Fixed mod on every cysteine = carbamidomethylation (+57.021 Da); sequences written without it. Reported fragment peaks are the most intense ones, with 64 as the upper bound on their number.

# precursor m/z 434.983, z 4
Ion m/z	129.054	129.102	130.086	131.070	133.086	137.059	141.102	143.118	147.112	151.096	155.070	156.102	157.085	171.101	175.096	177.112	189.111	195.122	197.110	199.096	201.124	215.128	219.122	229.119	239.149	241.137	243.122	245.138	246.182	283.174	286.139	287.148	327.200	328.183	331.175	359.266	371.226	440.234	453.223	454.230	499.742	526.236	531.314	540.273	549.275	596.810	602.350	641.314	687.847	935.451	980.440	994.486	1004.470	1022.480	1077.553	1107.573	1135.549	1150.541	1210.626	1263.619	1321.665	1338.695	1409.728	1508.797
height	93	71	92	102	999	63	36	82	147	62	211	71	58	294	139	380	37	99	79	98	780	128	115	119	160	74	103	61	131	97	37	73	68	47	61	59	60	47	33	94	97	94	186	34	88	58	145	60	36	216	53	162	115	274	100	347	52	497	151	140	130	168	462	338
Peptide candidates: unassigned
Precursor neutral mass: 1735.903 Da

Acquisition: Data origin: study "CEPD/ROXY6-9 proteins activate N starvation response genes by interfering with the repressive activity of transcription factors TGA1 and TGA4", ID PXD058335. Sample: Arabidopsis thaliana. The sample: strain: Col-0; material: root; treatment: biotin 150 µM, 1 h; extract: streptavidin pull-down of biotinylated proteins. The digestion used trypsin. Instrument used: Q Exactive HF. Peaks come from MaxQuant's processed lists, in which most multiply charged fragments are given as 1+.